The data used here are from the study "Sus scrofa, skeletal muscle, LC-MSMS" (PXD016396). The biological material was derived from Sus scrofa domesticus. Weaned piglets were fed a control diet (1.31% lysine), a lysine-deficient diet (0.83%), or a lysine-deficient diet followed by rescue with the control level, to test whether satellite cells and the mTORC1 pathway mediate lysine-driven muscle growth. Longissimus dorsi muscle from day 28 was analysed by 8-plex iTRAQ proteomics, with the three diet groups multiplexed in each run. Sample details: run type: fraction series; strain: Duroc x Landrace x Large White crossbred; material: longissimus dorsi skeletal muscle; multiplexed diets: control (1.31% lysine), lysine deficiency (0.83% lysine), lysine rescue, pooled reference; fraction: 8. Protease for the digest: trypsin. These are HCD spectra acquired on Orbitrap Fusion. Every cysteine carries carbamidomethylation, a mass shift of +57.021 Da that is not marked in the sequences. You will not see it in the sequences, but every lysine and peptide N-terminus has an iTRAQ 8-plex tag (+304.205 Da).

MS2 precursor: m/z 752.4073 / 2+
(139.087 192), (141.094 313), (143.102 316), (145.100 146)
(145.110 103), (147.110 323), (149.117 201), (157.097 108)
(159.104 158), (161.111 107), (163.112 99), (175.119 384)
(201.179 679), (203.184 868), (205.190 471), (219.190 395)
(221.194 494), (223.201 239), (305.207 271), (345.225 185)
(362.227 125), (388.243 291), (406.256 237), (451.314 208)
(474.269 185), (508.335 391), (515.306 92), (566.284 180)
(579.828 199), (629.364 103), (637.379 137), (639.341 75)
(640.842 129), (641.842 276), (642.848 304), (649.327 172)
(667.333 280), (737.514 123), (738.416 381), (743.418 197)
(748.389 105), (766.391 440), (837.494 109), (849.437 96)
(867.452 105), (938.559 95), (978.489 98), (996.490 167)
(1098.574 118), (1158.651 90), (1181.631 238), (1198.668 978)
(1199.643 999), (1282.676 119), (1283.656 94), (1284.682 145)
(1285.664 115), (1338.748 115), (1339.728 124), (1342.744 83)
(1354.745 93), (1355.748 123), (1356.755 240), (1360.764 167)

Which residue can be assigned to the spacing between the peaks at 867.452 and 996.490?
Peak-to-peak difference 129.038; matches glutamate (E), residue mass 129.043.

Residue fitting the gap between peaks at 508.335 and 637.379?
The spacing of 129.044 matches glutamate (E), whose residue mass is 129.043.

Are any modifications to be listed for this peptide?
Nope.

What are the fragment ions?
766.39 = b4 | 508.34 = y2 | 738.42 = y4 | 667.33 = b3 | 406.26 = b1 | 451.31 = y1 | 743.42 = parent-H2O^2+ | 566.28 = b2 | 649.33 = b3-H2O | 996.49 = b6 | 637.38 = y3 | 1098.57 = y7 | 837.49 = y5 | 748.39 = b4-H2O | 867.45 = b5 | 978.49 = b6-H2O | 849.44 = b5-H2O | 639.34 = a3

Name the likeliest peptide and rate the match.
TCTVTEGK
Assignment confidence: 90%

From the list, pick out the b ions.
b1, b2, b3, b4, b5 and b6.